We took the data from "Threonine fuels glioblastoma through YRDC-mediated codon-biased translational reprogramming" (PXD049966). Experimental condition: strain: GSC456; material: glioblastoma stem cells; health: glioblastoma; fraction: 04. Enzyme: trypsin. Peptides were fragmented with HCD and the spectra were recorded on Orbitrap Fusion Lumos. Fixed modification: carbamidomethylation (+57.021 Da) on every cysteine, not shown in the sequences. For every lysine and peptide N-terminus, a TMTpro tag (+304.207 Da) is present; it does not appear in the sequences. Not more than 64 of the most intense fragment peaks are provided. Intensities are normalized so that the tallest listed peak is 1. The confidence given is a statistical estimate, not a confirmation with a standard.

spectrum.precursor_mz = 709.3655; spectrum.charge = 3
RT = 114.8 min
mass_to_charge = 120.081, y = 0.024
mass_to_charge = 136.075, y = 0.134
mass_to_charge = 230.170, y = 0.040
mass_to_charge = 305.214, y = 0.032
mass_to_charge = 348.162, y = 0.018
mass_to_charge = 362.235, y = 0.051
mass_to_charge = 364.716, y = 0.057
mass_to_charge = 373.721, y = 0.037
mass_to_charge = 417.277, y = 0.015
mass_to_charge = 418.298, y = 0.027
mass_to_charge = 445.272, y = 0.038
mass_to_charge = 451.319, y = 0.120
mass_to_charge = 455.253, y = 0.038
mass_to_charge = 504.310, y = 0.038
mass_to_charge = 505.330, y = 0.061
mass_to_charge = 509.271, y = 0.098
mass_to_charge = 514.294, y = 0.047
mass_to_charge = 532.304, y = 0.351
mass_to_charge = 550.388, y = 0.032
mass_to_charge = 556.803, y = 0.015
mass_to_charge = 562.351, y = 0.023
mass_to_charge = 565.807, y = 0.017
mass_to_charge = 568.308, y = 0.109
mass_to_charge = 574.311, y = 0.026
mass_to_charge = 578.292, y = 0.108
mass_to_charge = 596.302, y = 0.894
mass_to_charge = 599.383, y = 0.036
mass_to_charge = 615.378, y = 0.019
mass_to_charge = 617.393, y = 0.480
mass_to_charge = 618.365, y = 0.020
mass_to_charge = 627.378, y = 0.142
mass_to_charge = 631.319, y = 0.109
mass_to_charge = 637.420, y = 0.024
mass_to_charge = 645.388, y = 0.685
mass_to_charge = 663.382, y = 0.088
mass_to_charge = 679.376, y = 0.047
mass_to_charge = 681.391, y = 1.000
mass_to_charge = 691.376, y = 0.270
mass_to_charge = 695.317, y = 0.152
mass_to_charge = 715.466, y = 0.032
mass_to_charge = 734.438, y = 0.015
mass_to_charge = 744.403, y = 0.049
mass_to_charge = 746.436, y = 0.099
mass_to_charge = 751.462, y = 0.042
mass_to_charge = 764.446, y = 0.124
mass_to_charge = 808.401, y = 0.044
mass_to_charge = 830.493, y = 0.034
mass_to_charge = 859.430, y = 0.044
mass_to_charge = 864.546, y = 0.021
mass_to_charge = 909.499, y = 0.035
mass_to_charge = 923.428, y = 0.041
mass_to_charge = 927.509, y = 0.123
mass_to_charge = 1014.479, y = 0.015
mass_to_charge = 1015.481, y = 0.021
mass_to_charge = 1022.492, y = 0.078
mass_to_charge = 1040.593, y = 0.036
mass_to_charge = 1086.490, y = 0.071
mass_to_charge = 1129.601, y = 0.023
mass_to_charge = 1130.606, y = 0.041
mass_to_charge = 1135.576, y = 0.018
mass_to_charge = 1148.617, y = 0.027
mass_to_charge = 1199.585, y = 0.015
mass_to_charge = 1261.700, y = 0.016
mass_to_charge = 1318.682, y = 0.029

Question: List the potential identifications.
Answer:
#1 SLGTTYIYDIPEM(ox)FR (confidence 98%)

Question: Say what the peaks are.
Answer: b4-H2O at 645.388; y5 at 695.317; immonium Y at 136.075; b5 at 764.446; b6 at 927.509; y5-CH4SO at 631.319; b5-H2O at 746.436; y8-CH4SO at 1022.492; y8 at 1086.490; b2 at 505.330; y6-CH4SO at 744.403; y6 at 808.401; y7-CH4SO at 859.430; y7 at 923.428; b7 at 1040.593; b6-H2O at 909.499; intact tag at 305.214; b9 at 1318.682; immonium F at 120.081; b3 at 562.351; y5^2 at 348.162; y9-CH4SO at 1135.576; y9 at 1199.585

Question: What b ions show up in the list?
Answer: b2, b3, b5, b6, b7 and b9.

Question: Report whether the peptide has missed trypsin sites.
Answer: Zero.